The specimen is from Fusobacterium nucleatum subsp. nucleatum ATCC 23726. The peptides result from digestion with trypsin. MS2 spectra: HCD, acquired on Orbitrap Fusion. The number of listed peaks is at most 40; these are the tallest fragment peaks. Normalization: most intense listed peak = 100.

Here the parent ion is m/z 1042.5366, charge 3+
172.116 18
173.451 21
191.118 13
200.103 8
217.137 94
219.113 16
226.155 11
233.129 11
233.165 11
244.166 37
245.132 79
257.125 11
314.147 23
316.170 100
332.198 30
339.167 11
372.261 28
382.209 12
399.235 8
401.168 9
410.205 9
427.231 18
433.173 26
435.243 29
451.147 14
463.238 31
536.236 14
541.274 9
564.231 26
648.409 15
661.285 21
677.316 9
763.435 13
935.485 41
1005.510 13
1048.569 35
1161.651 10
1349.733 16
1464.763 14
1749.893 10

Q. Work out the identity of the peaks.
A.
- internal AF-28, 191.118
- internal AQ, 200.103
- a2, 217.137
- internal AF, 219.113
- y2-18, 226.155
- y2, 244.166
- b2, 245.132
- internal GAQ, 257.125
- internal GGAQ, 314.147
- b3, 316.170
- internal IAF, 332.198
- y3, 372.261
- internal GDLN[Deamidated], 401.168
- internal AQIN, 427.231
- internal PYGD, 433.173
- a4, 435.243
- internal GDDY, 451.147
- b4, 463.238
- y5, 648.409
- internal PYGDLN[Deamidated], 661.285
- y6, 763.435
- y8, 935.485
- y18(2+), 1005.510
- y9, 1048.569
- y10, 1161.651
- y12, 1349.733
- y13, 1464.763
- y16, 1749.893

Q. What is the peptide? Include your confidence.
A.
1. MIAFIGGAQINPYGDLN[Deamidated]STIIGDDYIKPK | very strong, 98%

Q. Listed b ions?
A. b2, b3 and b4.

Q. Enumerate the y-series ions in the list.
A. y2, y3, y5, y6, y8, y9, y10, y12, y13, y16 and y18.

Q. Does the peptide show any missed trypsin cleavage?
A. Missed cleavages: none.

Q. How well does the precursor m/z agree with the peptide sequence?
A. The mass error is +2.8 ppm, as the calculated m/z is 1042.5336.